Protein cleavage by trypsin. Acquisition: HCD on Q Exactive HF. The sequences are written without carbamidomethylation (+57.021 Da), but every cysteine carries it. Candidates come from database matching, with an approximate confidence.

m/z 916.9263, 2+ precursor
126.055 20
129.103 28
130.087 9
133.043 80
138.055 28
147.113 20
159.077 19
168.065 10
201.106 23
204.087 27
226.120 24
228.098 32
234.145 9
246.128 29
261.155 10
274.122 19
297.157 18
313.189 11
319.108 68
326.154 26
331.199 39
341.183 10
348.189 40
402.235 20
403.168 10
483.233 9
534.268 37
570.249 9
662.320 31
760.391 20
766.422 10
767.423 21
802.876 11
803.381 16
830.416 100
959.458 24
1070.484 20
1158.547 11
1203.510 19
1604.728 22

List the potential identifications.
SACLENAQEPAGAWSNK
Est. probability: 99%

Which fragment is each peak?
  129.10 y1-H2O
  130.09 y1-NH3
  133.04 C(cam) immonium
  147.11 y1
  159.08 b2
  226.12 int PAG
  261.16 y2
  297.16 int PAGA
  319.11 b3
  348.19 y3
  403.17 int CLE
  483.23 int PAGAW
  534.27 y4
  662.32 y6
  830.42 y8
  959.46 y9
  1070.48 y10-NH3
  1158.55 y11

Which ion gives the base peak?
The peak at m/z 830.416 is the ion y8, which here means the last 8 residues (PAGAWSNK), charge 1+.

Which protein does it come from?
Vigilin (HDLBP, A0ABI7XHM9), residues 51 to 67.

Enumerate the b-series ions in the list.
b2 and b3.